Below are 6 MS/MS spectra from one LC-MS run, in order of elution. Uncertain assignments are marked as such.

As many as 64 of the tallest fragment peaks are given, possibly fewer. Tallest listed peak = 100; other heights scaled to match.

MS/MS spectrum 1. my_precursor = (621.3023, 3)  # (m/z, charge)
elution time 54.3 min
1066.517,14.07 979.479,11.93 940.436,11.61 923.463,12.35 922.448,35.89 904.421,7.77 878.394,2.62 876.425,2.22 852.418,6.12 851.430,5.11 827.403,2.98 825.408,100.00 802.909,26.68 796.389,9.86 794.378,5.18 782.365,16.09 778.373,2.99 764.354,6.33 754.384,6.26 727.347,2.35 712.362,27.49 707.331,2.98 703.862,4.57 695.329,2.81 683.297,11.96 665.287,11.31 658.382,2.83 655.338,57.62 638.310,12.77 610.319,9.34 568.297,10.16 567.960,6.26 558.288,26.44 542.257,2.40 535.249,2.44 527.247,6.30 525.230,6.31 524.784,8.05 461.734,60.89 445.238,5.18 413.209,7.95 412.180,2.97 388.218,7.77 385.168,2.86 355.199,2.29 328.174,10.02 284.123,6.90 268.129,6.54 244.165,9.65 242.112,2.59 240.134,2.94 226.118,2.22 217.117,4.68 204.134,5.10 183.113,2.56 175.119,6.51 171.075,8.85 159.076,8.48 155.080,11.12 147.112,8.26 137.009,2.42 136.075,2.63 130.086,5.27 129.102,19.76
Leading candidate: TGP[Oxidation]P[Oxidation]GPSGISGPP[Oxidation]GPP[Oxidation]GPSGK
Reliability: 45%
Competing matches: TGPP[Oxidation]GP[Oxidation]SGISGPP[Oxidation]GPP[Oxidation]GPSGK - 25%; something unlisted - 30%
Localization is not certain.
Labelled peaks (top candidate):
1066.517,14.07(y12) 979.479,11.93(y11) 940.436,11.61(b11) 923.463,12.35(unknown) 922.448,35.89(unknown) 904.421,7.77(unknown) 878.394,2.62(unknown) 876.425,2.22(unknown) 852.418,6.12(y19++) 851.430,5.11(unknown) 827.403,2.98(unknown) 825.408,100.00(y9) 802.909,26.68(unknown) 796.389,9.86(b9) 794.378,5.18(unknown) 782.365,16.09(unknown) 778.373,2.99(b9-H2O) 764.354,6.33(unknown) 754.384,6.26(unknown) 727.347,2.35(unknown) 712.362,27.49(y8) 707.331,2.98(unknown) 703.862,4.57(unknown) 695.329,2.81(y8-NH3) 683.297,11.96(b8) 665.287,11.31(b8-H2O) 658.382,2.83(unknown) 655.338,57.62(y7) 638.310,12.77(y7-NH3) 610.319,9.34(unknown) 568.297,10.16(unknown) 567.960,6.26(unknown) 558.288,26.44(y6) 542.257,2.40(unknown) 535.249,2.44(internal-PP[Oxidation]GPP[Oxidation]G) 527.247,6.30(unknown) 525.230,6.31(internal-P[Oxidation]P[Oxidation]GPSG) 524.784,8.05(unknown) 461.734,60.89(y10++) 445.238,5.18(y5) 413.209,7.95(y9++) 412.180,2.97(internal-P[Oxidation]GPSG) 388.218,7.77(y4) 385.168,2.86(b4) 355.199,2.29(internal-PSGI) 328.174,10.02(y7++) 284.123,6.90(internal-GP[Oxidation]P[Oxidation]) 268.129,6.54(internal-P[Oxidation]GP) 244.165,9.65(unknown) 242.112,2.59(internal-GPS) 240.134,2.94(unknown) 226.118,2.22(unknown) 217.117,4.68(unknown) 204.134,5.10(y2) 183.113,2.56(unknown) 175.119,6.51(unknown) 171.075,8.85(internal-GP[Oxidation]) 159.076,8.48(b2) 155.080,11.12(internal-GP) 147.112,8.26(y1) 137.009,2.42(unknown) 136.075,2.63(unknown) 130.086,5.27(y1-NH3) 129.102,19.76(y1-H2O)

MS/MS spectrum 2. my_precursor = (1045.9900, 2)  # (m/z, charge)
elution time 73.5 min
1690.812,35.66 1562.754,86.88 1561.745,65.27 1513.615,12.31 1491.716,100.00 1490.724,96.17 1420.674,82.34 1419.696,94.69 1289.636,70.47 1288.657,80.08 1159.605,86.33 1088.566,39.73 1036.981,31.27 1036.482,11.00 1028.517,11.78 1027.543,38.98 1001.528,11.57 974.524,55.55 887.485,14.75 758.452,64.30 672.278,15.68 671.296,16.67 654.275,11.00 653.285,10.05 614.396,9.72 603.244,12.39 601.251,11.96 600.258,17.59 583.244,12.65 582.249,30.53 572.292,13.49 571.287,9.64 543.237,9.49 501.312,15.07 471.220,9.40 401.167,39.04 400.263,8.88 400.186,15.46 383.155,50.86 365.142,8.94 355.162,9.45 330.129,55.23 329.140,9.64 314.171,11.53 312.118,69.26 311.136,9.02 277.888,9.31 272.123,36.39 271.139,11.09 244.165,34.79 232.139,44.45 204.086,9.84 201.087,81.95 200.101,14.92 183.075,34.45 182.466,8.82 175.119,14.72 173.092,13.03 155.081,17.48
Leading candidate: EAEAQAAMEANSEGSLTRPK as its M+1 isotope
Reliability: 85%
Competing matches: something unlisted - 15%
Labelled peaks:
1690.812,35.66(unknown) 1562.754,86.88(y15 isotope) 1561.745,65.27(y15) 1513.615,12.31(unknown) 1491.716,100.00(y14 isotope) 1490.724,96.17(y14) 1420.674,82.34(unknown) 1419.696,94.69(y13) 1289.636,70.47(unknown) 1288.657,80.08(y12) 1159.605,86.33(y11) 1088.566,39.73(y10) 1036.981,31.27(parent-NH3++) 1036.482,11.00(parent-H2O++) 1028.517,11.78(unknown) 1027.543,38.98(unknown) 1001.528,11.57(unknown) 974.524,55.55(y9) 887.485,14.75(y8) 758.452,64.30(y7) 672.278,15.68(unknown) 671.296,16.67(b7) 654.275,11.00(b7-NH3) 653.285,10.05(b7-H2O) 614.396,9.72(y5) 603.244,12.39(unknown) 601.251,11.96(unknown) 600.258,17.59(b6) 583.244,12.65(b6-NH3) 582.249,30.53(b6-H2O) 572.292,13.49(unknown) 571.287,9.64(unknown) 543.237,9.49(unknown) 501.312,15.07(y4) 471.220,9.40(unknown) 401.167,39.04(b4) 400.263,8.88(y3) 400.186,15.46(unknown) 383.155,50.86(b4-H2O) 365.142,8.94(unknown) 355.162,9.45(unknown) 330.129,55.23(b3) 329.140,9.64(unknown) 314.171,11.53(unknown) 312.118,69.26(b3-H2O) 311.136,9.02(unknown) 277.888,9.31(unknown) 272.123,36.39(internal-AEA) 271.139,11.09(internal-AQA) 244.165,34.79(y2) 232.139,44.45(unknown) 204.086,9.84(unknown) 201.087,81.95(b2) 200.101,14.92(internal-AQ) 183.075,34.45(b2-H2O) 182.466,8.82(unknown) 175.119,14.72(unknown) 173.092,13.03(a2) 155.081,17.48(unknown)

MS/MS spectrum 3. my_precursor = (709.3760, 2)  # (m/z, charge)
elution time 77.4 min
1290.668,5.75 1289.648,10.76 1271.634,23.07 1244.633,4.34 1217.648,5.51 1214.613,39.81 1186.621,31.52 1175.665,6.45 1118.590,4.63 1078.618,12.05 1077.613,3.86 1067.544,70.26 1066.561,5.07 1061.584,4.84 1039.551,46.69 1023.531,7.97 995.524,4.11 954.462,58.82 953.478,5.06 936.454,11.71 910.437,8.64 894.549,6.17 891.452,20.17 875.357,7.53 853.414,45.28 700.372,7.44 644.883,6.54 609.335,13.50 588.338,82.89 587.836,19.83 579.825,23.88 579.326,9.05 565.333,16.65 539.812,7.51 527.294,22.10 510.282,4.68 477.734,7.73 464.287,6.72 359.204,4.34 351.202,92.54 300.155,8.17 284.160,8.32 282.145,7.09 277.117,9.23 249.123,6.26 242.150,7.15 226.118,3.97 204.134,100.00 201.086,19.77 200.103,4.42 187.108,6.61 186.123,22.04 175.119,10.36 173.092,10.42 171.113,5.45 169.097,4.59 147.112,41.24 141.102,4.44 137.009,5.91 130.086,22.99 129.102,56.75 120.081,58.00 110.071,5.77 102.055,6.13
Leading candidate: AQ[Deamidated]VARPGGDTIFGK
Reliability: 98%
Labelled peaks:
1290.668,5.75(unknown) 1289.648,10.76(unknown) 1271.634,23.07(b13) 1244.633,4.34(unknown) 1217.648,5.51(unknown) 1214.613,39.81(b12) 1186.621,31.52(a12) 1175.665,6.45(unknown) 1118.590,4.63(y11) 1078.618,12.05(unknown) 1077.613,3.86(unknown) 1067.544,70.26(b11) 1066.561,5.07(unknown) 1061.584,4.84(unknown) 1039.551,46.69(a11) 1023.531,7.97(unknown) 995.524,4.11(unknown) 954.462,58.82(b10) 953.478,5.06(unknown) 936.454,11.71(b10-H2O) 910.437,8.64(unknown) 894.549,6.17(unknown) 891.452,20.17(y9) 875.357,7.53(unknown) 853.414,45.28(b9) 700.372,7.44(parent-H2O++) 644.883,6.54(unknown) 609.335,13.50(y12++) 588.338,82.89(unknown) 587.836,19.83(unknown) 579.825,23.88(unknown) 579.326,9.05(unknown) 565.333,16.65(y5) 539.812,7.51(unknown) 527.294,22.10(b5) 510.282,4.68(unknown) 477.734,7.73(b10++) 464.287,6.72(y4) 359.204,4.34(unknown) 351.202,92.54(y3) 300.155,8.17(b3) 284.160,8.32(unknown) 282.145,7.09(b3-H2O) 277.117,9.23(unknown) 249.123,6.26(unknown) 242.150,7.15(unknown) 226.118,3.97(unknown) 204.134,100.00(y2) 201.086,19.77(b2) 200.103,4.42(unknown) 187.108,6.61(y2-NH3) 186.123,22.04(y2-H2O) 175.119,10.36(unknown) 173.092,10.42(a2) 171.113,5.45(internal-VA) 169.097,4.59(unknown) 147.112,41.24(y1) 141.102,4.44(unknown) 137.009,5.91(unknown) 130.086,22.99(y1-NH3) 129.102,56.75(y1-H2O) 120.081,58.00(Imm-F) 110.071,5.77(unknown) 102.055,6.13(unknown)

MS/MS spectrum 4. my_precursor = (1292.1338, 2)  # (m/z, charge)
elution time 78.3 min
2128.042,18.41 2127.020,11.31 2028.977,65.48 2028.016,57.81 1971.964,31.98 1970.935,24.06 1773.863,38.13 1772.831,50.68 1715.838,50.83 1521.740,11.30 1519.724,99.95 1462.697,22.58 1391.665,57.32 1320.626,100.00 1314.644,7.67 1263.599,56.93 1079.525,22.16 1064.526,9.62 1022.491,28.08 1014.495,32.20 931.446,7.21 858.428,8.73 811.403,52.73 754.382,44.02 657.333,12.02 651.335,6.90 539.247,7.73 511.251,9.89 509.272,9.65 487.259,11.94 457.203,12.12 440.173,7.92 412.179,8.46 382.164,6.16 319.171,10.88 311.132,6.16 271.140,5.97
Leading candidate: GENGVVGPTGPVGAAGPSGPNGPP[Oxidation]GPAGSR
Reliability: 70%
Competing matches: something unlisted - 30%
Labelled peaks:
2128.042,18.41(unknown) 2127.020,11.31(y25) 2028.977,65.48(unknown) 2028.016,57.81(y24) 1971.964,31.98(unknown) 1970.935,24.06(y23) 1773.863,38.13(unknown) 1772.831,50.68(b21) 1715.838,50.83(y20) 1521.740,11.30(unknown) 1519.724,99.95(y18) 1462.697,22.58(y17) 1391.665,57.32(y16) 1320.626,100.00(y15) 1314.644,7.67(unknown) 1263.599,56.93(y14) 1079.525,22.16(y12) 1064.526,9.62(b12) 1022.491,28.08(y11) 1014.495,32.20(y24++) 931.446,7.21(unknown) 858.428,8.73(y20++) 811.403,52.73(b9) 754.382,44.02(y8) 657.333,12.02(y7) 651.335,6.90(unknown) 539.247,7.73(b6-NH3) 511.251,9.89(unknown) 509.272,9.65(internal-PTGPVG) 487.259,11.94(y5) 457.203,12.12(b5) 440.173,7.92(b5-NH3) 412.179,8.46(unknown) 382.164,6.16(unknown) 319.171,10.88(y3) 311.132,6.16(unknown) 271.140,5.97(internal-NGV)

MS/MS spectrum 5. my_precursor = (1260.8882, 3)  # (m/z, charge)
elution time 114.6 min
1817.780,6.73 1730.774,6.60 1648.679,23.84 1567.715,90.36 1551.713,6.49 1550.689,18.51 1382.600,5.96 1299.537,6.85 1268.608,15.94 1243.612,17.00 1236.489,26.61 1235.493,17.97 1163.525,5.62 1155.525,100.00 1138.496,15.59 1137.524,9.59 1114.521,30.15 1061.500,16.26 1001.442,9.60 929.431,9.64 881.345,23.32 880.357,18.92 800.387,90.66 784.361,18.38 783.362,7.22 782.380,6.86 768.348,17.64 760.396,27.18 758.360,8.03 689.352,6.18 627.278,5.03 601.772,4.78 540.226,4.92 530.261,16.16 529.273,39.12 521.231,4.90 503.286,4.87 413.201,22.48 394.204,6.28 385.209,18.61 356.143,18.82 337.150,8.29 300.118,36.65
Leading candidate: EPQPS[Phospho]PPAQETGYSTLAQSYPSDLPEEPSSPQER as its M+1 isotope
Reliability: 30%
Competing matches: EPQPSPPAQETGYS[Phospho]TLAQSYPSDLPEEPSSPQER as its M+1 isotope - 15%; EPQPSPPAQETGY[Phospho]STLAQSYPSDLPEEPSSPQER as its M+1 isotope - 10%; EPQPSPPAQETGYSTLAQS[Phospho]YPSDLPEEPSSPQER as its M+1 isotope - 10%; something unlisted - 35%
Localization is not certain.
Labelled peaks (top candidate):
1817.780,6.73(b17-NH3) 1730.774,6.60(y15) 1648.679,23.84(unknown) 1567.715,90.36(y14) 1551.713,6.49(unknown) 1550.689,18.51(y14-NH3) 1382.600,5.96(unknown) 1299.537,6.85(b12) 1268.608,15.94(y11) 1243.612,17.00(unknown) 1236.489,26.61(unknown) 1235.493,17.97(unknown) 1163.525,5.62(unknown) 1155.525,100.00(y10) 1138.496,15.59(y10-NH3) 1137.524,9.59(y10-H2O) 1114.521,30.15(unknown) 1061.500,16.26(unknown) 1001.442,9.60(unknown) 929.431,9.64(y8) 881.345,23.32(unknown) 880.357,18.92(unknown) 800.387,90.66(y7) 784.361,18.38(y14++) 783.362,7.22(y7-NH3) 782.380,6.86(y7-H2O) 768.348,17.64(unknown) 760.396,27.18(unknown) 758.360,8.03(unknown) 689.352,6.18(unknown) 627.278,5.03(unknown) 601.772,4.78(unknown) 540.226,4.92(internal-PEEPS) 530.261,16.16(unknown) 529.273,39.12(y4) 521.231,4.90(b5-H3PO4) 503.286,4.87(unknown) 413.201,22.48(internal-PSDL) 394.204,6.28(internal-PPAQ) 385.209,18.61(unknown) 356.143,18.82(internal-PEE) 337.150,8.29(b3-H2O) 300.118,36.65(internal-PSD)

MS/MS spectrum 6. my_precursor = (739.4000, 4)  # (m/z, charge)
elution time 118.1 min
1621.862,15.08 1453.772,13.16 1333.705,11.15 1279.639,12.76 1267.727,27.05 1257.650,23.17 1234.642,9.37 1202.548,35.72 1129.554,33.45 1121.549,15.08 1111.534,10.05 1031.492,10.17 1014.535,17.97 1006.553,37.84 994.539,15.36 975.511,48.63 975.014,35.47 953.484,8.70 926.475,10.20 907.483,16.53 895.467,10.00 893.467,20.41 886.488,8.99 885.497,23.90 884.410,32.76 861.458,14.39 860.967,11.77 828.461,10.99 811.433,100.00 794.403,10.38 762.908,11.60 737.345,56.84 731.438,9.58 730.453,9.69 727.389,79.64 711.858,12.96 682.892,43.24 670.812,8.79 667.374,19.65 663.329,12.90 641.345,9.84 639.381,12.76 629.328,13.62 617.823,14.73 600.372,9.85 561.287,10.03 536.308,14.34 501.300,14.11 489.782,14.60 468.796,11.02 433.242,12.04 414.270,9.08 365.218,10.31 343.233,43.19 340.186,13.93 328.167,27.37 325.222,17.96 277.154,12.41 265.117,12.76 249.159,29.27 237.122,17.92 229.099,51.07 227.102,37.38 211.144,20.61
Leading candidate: IPEPVKN[Deamidated]QVPMVPAPVKDEGPMVSAPVK
Reliability: 55%
Competing matches: IPEPVKNQ[Deamidated]VPMVPAPVKDEGPMVSAPVK - 45%
Localization is not certain.
Labelled peaks (top candidate):
1621.862,15.08(y16) 1453.772,13.16(y14) 1333.705,11.15(b12) 1279.639,12.76(unknown) 1267.727,27.05(unknown) 1257.650,23.17(y12) 1234.642,9.37(b11) 1202.548,35.72(unknown) 1129.554,33.45(y11) 1121.549,15.08(unknown) 1111.534,10.05(y11-H2O) 1031.492,10.17(unknown) 1014.535,17.97(y10) 1006.553,37.84(b9) 994.539,15.36(unknown) 975.511,48.63(y19++ isotope) 975.014,35.47(y19++) 953.484,8.70(unknown) 926.475,10.20(unknown) 907.483,16.53(b8) 895.467,10.00(unknown) 893.467,20.41(unknown) 886.488,8.99(unknown) 885.497,23.90(unknown) 884.410,32.76(unknown) 861.458,14.39(unknown) 860.967,11.77(y17++) 828.461,10.99(y8) 811.433,100.00(y16++) 794.403,10.38(unknown) 762.908,11.60(y15++) 737.345,56.84(unknown) 731.438,9.58(unknown) 730.453,9.69(unknown) 727.389,79.64(y14++) 711.858,12.96(unknown) 682.892,43.24(unknown) 670.812,8.79(unknown) 667.374,19.65(internal-PVKN[Deamidated]QV) 663.329,12.90(unknown) 641.345,9.84(unknown) 639.381,12.76(unknown) 629.328,13.62(y12++) 617.823,14.73(b11++) 600.372,9.85(y6) 561.287,10.03(unknown) 536.308,14.34(b5) 501.300,14.11(y5) 489.782,14.60(unknown) 468.796,11.02(unknown) 433.242,12.04(unknown) 414.270,9.08(y4) 365.218,10.31(internal-VPAP) 343.233,43.19(y3) 340.186,13.93(b3) 328.167,27.37(internal-VPM) 325.222,17.96(y3-H2O) 277.154,12.41(unknown) 265.117,12.76(unknown) 249.159,29.27(unknown) 237.122,17.92(unknown) 229.099,51.07(internal-PM) 227.102,37.38(internal-PE) 211.144,20.61(b2)

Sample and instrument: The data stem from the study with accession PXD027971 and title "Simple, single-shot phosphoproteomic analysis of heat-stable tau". Species in the dataset: Macaca mulatta and Rattus norvegicus. Heat-stable (boiled, high salt, beta-mercaptoethanol) brain lysate; DTT or TCEP reduction, iodoacetamide alkylation, trypsin digestion, C18 desalting; total or TiO2-enriched phosphopeptides; nanoAcquity C18 140 min gradient, Q Exactive Plus, top-20 DDA HCD. Recorded for this sample: material: dorsolateral prefrontal cortex; time: 15.5 years of age; age group: young; extract: heat-stable fraction, total lysate (unenriched). For digestion, trypsin was used.